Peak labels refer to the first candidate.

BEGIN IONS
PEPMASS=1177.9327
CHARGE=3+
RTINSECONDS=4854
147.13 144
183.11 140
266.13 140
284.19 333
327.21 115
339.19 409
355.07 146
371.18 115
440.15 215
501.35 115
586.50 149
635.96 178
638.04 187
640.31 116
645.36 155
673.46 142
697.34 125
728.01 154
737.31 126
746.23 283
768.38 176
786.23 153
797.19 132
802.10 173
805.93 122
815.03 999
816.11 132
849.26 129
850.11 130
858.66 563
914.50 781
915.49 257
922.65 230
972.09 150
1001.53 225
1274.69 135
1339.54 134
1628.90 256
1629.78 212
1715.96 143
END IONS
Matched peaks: 147.13 [y1]; 645.36 [y5]; 914.50 [y8]; 1001.53 [y9]; 501.35 [y9(2+)]; 1274.69 [y12]; 673.46 [y13(2+)]; 1628.90 [y16]; 815.03 [y16(2+)]; 1715.96 [y17]; 858.66 [y17(2+)]; 922.65 [y18(2+)]; 972.09 [y19(2+)]; 1339.54 [y26(2+)]; 640.31 [b6]; 183.11 [b2-H2O]; 284.19 [b3-H2O]; 638.04 [y12(2+) or b12(2+)]; 915.49 [y8 iso1]; 1629.78 [y16 iso1]
Potential peptides:
1) LSTPLQTNC(cam)TASESVVQSPSVATTASPATKEQIK (90%)
PTMs: carbamidomethylation on C9; Chemical formula: C148H251N41O56S; Theoretical neutral mass: 3530.7774 Da; Mass error: -0.3 ppm; Intensity explained: 62%; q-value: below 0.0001; Measured neutral mass: 3530.776 Da; Order not fixed by the main ion series: L1-Q6, T7-N8, C9-V15, P19-V21, T23-A25, P27-T29, K30-I33

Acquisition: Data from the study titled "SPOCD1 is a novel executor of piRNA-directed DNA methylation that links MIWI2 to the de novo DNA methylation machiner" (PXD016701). Sample origin: Mus musculus. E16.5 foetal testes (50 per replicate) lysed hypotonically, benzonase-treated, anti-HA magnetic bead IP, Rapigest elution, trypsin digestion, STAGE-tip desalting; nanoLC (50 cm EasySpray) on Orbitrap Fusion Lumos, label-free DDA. Recorded for this sample: material: foetal testis; time: embryonic day 16.5; genotype: wild type; treatment: benzonase; extract: anti-HA immunoprecipitation. The protease here was trypsin. For these measurements the instrument was Orbitrap Fusion Lumos and fragmentation was done by HCD. Expect fragment mass errors of up to 0.5 m/z.